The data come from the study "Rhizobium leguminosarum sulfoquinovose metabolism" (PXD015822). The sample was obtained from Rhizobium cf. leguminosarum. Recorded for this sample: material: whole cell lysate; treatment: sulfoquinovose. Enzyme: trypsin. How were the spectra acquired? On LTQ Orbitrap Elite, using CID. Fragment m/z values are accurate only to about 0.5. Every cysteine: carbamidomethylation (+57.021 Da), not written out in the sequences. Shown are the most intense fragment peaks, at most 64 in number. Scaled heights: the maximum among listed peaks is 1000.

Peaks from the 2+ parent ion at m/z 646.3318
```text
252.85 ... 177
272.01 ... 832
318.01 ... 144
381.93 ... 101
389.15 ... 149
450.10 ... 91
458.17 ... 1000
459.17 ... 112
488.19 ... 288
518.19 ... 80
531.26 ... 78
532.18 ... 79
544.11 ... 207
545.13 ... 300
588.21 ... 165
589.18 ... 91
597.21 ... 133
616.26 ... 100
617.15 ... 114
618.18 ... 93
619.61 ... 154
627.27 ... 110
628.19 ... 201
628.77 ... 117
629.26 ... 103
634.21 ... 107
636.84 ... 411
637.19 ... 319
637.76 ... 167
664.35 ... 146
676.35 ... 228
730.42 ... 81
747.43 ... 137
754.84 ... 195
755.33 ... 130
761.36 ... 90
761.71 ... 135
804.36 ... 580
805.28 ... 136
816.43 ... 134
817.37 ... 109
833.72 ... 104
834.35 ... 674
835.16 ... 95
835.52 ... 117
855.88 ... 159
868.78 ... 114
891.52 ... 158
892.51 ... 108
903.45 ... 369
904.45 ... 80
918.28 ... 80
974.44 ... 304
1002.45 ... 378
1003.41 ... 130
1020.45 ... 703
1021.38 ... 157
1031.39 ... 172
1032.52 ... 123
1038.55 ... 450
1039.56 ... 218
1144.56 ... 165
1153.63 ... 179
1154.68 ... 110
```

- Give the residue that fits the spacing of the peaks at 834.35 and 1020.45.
  Peak-to-peak difference 186.10; matches tryptophan (W), residue mass 186.08.

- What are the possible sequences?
  GFIAVQMSWPR
P(correct): 99%
Not ruled out: none

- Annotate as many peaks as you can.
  {"458.17": "y3", "272.01": "y2", "1020.45": "b9", "834.35": "b8", "804.36": "y6", "636.84": "parent-H2O^2", "1002.45": "b9-H2O", "903.45": "y7", "974.44": "y8", "545.13": "y4", "488.19": "b5", "676.35": "y5", "1021.38": "b9 13C", "389.15": "b4", "318.01": "b3", "747.43": "b7", "805.28": "y6 13C", "816.43": "b8-H2O", "459.17": "y3 13C", "616.26": "b6", "835.16": "b8 13C", "904.45": "y7 13C"}

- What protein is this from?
  Molecular chaperone SurA (A4A59_17900, A0A154IIT4, Rhizobium leguminosarum), residues 126 to 136 (other genes whose proteins hold it: 14).